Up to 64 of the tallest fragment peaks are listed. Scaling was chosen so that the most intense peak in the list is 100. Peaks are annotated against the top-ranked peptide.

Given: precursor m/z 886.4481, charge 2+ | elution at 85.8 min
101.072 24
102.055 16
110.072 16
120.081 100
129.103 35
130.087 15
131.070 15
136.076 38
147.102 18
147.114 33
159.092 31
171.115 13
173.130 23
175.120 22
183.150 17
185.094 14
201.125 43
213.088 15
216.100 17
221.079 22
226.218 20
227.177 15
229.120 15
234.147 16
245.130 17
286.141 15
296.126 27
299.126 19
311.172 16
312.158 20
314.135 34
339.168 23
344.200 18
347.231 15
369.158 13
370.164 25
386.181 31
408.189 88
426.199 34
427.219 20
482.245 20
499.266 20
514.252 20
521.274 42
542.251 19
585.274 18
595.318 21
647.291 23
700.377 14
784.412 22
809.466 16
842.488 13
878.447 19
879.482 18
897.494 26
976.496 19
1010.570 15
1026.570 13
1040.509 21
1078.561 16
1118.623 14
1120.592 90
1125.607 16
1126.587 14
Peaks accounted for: 101.072 a1 | 102.055 immonium E | 159.092 immonium W | 221.079 y2 | 369.158 b3-NH3 | 386.181 b3 | 482.245 b4-NH3 | 499.266 b4 | 595.318 b5-NH3 | 647.291 y6 | 784.412 b7 | 879.482 b8-H2O | 897.494 b8 | 1010.570 b9 | 1125.607 b10
Assignment: QWAIIN(+0.98)GIIDPSELSD
How sure: 60%

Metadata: Sample organism: Saccharomyces cerevisiae. Conditions of this sample: material: mitochondria; genotype: fmp40 deletion; method: Orbitrap Exploris 480, DDA positive mode. Proteolysis was carried out with trypsin. The peptide ions were fragmented by HCD.